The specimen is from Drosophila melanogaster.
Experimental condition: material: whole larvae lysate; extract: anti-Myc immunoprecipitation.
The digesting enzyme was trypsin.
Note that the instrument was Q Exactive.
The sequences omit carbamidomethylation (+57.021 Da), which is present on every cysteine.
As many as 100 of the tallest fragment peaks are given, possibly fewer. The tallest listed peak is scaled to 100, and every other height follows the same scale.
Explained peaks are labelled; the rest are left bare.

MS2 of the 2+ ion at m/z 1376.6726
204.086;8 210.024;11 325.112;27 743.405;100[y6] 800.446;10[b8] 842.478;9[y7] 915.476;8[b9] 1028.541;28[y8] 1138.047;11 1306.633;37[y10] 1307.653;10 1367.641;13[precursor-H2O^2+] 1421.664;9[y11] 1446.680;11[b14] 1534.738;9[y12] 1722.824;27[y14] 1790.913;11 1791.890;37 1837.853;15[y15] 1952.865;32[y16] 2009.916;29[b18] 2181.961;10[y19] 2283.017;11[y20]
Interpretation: KVIETGTAN[Deamidated]DSTIDYDWVPQETLR - 0.90
Modified residues: deamidation on N9
Precursor error: +2.4 ppm
Matched intensity: 76%
Protein match: Translocon-associated protein subunit alpha (l(1)G0320, Q9W335)
Residues: 235-258
Residues the ladder does not order: K1-E4, G6-A8, S11-T12, Y15-D16, P19-R24